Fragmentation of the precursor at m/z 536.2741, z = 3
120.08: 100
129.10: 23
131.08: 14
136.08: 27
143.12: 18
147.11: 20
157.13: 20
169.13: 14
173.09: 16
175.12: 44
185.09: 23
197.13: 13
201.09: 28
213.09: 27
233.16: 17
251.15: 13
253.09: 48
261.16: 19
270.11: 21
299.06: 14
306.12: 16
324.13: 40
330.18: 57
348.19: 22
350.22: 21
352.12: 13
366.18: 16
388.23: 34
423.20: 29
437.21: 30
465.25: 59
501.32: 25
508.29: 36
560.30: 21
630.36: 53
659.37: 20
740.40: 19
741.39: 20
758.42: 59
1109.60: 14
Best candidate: SALFNSGAEAVENAVK
Confidence in the match: uncertain, 60%
Lower-ranked matches: none of these [uncertain, 40%]
Precursor neutral mass: 1605.800 Da
Ion assignments:
147.11 → y1 +K
560.30 → y5
659.37 → y6 +V
129.10 → y1-H2O
131.08 → a2
120.08 → imm(F)

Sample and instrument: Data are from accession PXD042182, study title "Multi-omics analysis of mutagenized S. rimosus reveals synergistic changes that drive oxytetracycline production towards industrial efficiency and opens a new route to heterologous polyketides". Sample from Streptomyces rimosus subsp. rimosus. Proteolytic enzyme: trypsin. Instrument | Q Exactive HF. The peak lists were processed by MaxQuant, which moves fragments of known charge to their 1+ m/z.